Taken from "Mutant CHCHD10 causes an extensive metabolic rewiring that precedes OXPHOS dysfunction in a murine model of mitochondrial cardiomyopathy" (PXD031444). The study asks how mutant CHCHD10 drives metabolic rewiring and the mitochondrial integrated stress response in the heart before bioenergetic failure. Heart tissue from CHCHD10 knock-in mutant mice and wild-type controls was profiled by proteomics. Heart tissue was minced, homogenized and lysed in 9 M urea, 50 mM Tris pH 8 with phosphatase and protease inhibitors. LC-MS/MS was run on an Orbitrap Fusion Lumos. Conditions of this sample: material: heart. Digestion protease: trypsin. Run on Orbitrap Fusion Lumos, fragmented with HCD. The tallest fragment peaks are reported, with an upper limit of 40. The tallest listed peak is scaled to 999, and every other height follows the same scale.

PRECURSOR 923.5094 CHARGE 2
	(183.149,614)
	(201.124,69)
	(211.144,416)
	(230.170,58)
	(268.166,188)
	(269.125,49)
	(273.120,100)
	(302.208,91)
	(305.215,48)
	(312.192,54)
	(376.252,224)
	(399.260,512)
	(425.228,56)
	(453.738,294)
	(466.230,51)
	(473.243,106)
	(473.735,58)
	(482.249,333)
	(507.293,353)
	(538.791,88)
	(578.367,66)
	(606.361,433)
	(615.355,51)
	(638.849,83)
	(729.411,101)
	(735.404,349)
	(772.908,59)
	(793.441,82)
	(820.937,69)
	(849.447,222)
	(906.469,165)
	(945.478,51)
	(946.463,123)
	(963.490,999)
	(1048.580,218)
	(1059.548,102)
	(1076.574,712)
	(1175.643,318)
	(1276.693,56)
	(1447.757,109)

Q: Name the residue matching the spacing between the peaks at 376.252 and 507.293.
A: The interval measures 131.041 and matches methionine (M), residue mass 131.040.

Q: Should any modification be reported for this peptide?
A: Yes. Mods: a TMTpro tag on the N-terminus.

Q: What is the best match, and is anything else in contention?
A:
1) [TMTpro]-AMVENGGLVTGNPLGI	99%

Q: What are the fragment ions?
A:
  183.149 PL-CO internal
  201.124 VT internal
  211.144 PL internal
  268.166 PLG internal
  269.125 GNP internal
  273.120 TGN internal
  302.208 y3
  305.215 cleaved tag
  376.252 b1
  399.260 y4
  507.293 b2
  578.367 a3
  606.361 b3
  735.404 b4
  849.447 b5
  906.469 b6
  945.478 b7-H2O
  946.463 b7-NH3
  963.490 b7
  1048.580 a8
  1059.548 b8-NH3
  1076.574 b8
  1175.643 b9
  1276.693 b10
  1447.757 b12

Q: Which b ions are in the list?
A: b1, b2, b3, b4, b5, b6, b7, b8, b9, b10 and b12.

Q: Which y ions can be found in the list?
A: y3 and y4.